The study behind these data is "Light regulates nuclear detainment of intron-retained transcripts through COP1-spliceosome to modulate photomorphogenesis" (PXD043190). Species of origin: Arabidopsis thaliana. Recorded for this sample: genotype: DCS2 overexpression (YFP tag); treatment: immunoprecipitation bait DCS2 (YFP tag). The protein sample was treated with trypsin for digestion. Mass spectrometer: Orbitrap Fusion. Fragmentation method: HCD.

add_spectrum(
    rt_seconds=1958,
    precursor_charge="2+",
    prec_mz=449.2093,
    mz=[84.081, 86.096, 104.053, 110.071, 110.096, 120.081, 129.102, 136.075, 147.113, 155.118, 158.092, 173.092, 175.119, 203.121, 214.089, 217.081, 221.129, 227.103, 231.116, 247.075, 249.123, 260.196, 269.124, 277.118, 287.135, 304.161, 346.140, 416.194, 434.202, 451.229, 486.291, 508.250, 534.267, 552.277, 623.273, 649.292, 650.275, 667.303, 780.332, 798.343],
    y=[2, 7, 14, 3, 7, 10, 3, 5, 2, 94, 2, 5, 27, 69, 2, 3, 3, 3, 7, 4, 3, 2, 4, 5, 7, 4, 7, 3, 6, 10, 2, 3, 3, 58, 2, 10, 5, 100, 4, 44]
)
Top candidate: VMDTFER
Match confidence: 99%
Modifications: none | Precursor mass error: -2.4 ppm | Share of listed intensity explained: 73% | Residues the ladder does not order: none
Ions assigned: 175.12 y1 | 304.16 y2 | 451.23 y3 | 552.28 y4 | 667.30 y5 | 798.34 y6 | 231.12 b2 | 346.14 b3 | 158.09 y1-NH3 | 287.14 y2-NH3 | 434.20 y3-NH3 | 534.27 y4-H2O | 649.29 y5-H2O | 650.28 y5-NH3 | 780.33 y6-H2O | 203.12 a2 | 217.08 internal-DT | 221.13 internal-TF-CO | 247.08 internal-MD | 249.12 internal-TF | 277.12 internal-FE | 104.05 immonium M | 120.08 immonium F